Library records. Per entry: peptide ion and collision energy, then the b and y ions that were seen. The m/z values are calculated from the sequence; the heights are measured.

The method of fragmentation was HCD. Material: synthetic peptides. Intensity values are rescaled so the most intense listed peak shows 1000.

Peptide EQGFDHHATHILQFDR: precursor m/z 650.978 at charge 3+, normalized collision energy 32
• 175.119 (360) y1+
• 258.108 (110) b2+
• 315.130 (20) b3+
• 437.214 (130) y3+
• 464.754 (190) y7++
• 515.277 (70) y8++
• 550.796 (90) y9++
• 565.273 (510) y4+
• 580.747 (80) b10++
• 619.325 (230) y10++
• 637.289 (30) b11++
• 678.357 (1000) y5+
• 687.855 (370) y11++
• 745.368 (130) y12++
• 791.441 (510) y6+
• 818.903 (60) y13++
• 847.413 (640) y14++
• 928.500 (170) y7+
• 1023.428 (30) b9+
• 1029.548 (170) y8+
• 1100.585 (250) y9+
• 1237.644 (100) y10+

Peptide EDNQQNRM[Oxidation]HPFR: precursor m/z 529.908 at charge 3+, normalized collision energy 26
• 175.119 (77) y1+
• 210.124 (115) y3++
• 245.077 (173) b2+
• 359.120 (58) b3+
• 419.240 (961) y3+
• 430.221 (173) y6++
• 487.243 (558) y7++
• 551.272 (692) y8++
• 556.299 (135) y4+
• 585.241 (269) b9++
• 615.301 (404) y9++
• 672.323 (1000) y10++
• 703.334 (135) y5+
• 707.302 (58) b11++
• 729.836 (461) y11++

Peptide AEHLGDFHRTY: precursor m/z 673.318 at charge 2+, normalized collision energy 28
• 182.081 (100) y1+
• 201.087 (40) b2+
• 338.146 (790) b3+
• 439.230 (120) y3+
• 451.230 (230) b4+
• 504.749 (70) y8++
• 508.251 (60) b5+
• 532.257 (90) b9++
• 573.278 (920) y9++
• 576.289 (150) y4+
• 623.278 (90) b6+
• 637.799 (130) y10++
• 723.357 (290) y5+
• 770.347 (50) b7+
• 838.384 (130) y6+
• 895.406 (1000) y7+
• 907.406 (50) b8+
• 1008.490 (530) y8+
• 1145.549 (70) y9+

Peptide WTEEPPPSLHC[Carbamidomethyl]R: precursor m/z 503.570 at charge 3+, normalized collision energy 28
• 175.119 (20) y1+
• 236.608 (20) y3++
• 288.134 (70) b2+
• 335.150 (20) y2+
• 385.192 (80) y6++
• 417.177 (10) b3+
• 433.719 (300) y7++
• 472.209 (80) y3+
• 482.245 (1000) y8++
• 546.219 (30) b4+
• 546.766 (30) y9++
• 585.293 (30) y4+
• 611.288 (30) y10++
• 643.272 (20) b5+
• 661.812 (50) y11++
• 672.325 (60) y5+
• 769.377 (200) y6+
• 866.430 (120) y7+
• 963.483 (80) y8+

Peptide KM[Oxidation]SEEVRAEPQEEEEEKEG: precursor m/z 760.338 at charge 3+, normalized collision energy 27
• 205.082 (42) y2+
• 276.138 (99) b2+
• 333.177 (282) y3+
• 462.219 (169) y4+
• 538.756 (352) b9++
• 591.262 (42) y5+
• 602.254 (99) y10++
• 621.255 (70) b5+
• 651.311 (113) b11++
• 702.294 (113) y12++
• 715.833 (211) b12++
• 720.305 (85) y6+
• 780.345 (240) y13++
• 829.879 (183) y14++
• 844.875 (296) b14++
• 894.400 (70) y15++
• 909.397 (577) b15++
• 973.918 (1000) b16++
• 1002.437 (380) y17++
• 1037.965 (254) b17++
• 1075.955 (465) y18++
• 1203.501 (70) y10+

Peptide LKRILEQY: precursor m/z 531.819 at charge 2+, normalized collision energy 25
• 182.081 (290) y1+
• 242.186 (50) b2+
• 310.140 (210) y2+
• 312.731 (20) b5++
• 377.253 (120) b6++
• 398.287 (100) b3+
• 439.182 (50) y3+
• 441.282 (1000) b7++
• 475.277 (90) y7++
• 511.371 (70) b4+
• 552.266 (20) y4+
• 624.456 (390) b5+
• 665.350 (20) y5+
• 753.498 (680) b6+
• 821.452 (260) y6+
• 881.557 (380) b7+
• 949.547 (50) y7+

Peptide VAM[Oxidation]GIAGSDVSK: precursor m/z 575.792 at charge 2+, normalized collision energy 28
• 147.113 (90) y1+
• 171.113 (190) b2+
• 234.145 (140) y2+
• 318.148 (390) b3+
• 333.213 (70) y3+
• 375.170 (150) b4+
• 417.222 (10) y9++
• 448.240 (30) y4+
• 488.254 (100) b5+
• 490.740 (290) y10++
• 526.258 (140) y11++
• 535.272 (60) y5+
• 559.291 (50) b6+
• 592.294 (400) y6+
• 663.331 (1000) y7+
• 776.415 (130) y8+
• 833.436 (640) y9+
• 980.472 (170) y10+
• 1051.509 (50) y11+

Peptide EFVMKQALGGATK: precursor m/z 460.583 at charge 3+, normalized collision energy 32
• 147.113 (200) y1+
• 217.124 (20) y5++
• 248.160 (250) y2+
• 273.666 (30) y6++
• 277.118 (90) b2+
• 319.198 (90) y3+
• 376.219 (130) y4+
• 433.241 (1000) y5+
• 437.261 (200) y9++
• 502.781 (140) y10++
• 546.325 (260) y6+
• 552.316 (60) y11++
• 617.362 (240) y7+
• 625.850 (20) y12++
• 745.420 (250) y8+
• 763.381 (10) b6+
• 834.418 (20) b7+
• 873.515 (90) y9+
• 1004.556 (20) y10+

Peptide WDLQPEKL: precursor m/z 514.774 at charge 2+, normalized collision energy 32
• 132.102 (70) y1+
• 260.197 (350) y2+
• 302.114 (390) b2+
• 389.239 (60) y3+
• 415.198 (170) b3+
• 486.292 (1000) y4+
• 543.256 (40) b4+
• 614.351 (50) y5+
• 727.435 (180) y6+
• 842.462 (350) y7+

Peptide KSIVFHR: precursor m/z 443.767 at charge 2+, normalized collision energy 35
• 175.119 (573) y1+
• 216.134 (62) b2+
• 279.661 (21) y4++
• 312.178 (83) y2+
• 329.218 (83) b3+
• 336.203 (10) y5++
• 379.719 (21) y6++
• 428.287 (21) b4+
• 459.246 (333) y3+
• 558.315 (427) y4+
• 671.399 (427) y5+
• 712.414 (21) b6+
• 758.431 (1000) y6+

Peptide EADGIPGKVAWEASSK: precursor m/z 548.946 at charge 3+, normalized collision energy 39
• 147.113 (360) y1+
• 201.087 (140) b2+
• 234.145 (410) y2+
• 321.177 (480) y3+
• 373.135 (50) b4+
• 392.214 (570) y4+
• 521.257 (440) y5+
• 531.783 (150) y10++
• 580.309 (660) y11++
• 665.362 (20) y13++
• 707.336 (500) y6+
• 768.389 (120) b8+
• 778.373 (1000) y7+
• 877.441 (550) y8+
• 1005.536 (100) y9+
• 1062.558 (240) y10+
• 1159.611 (150) y11+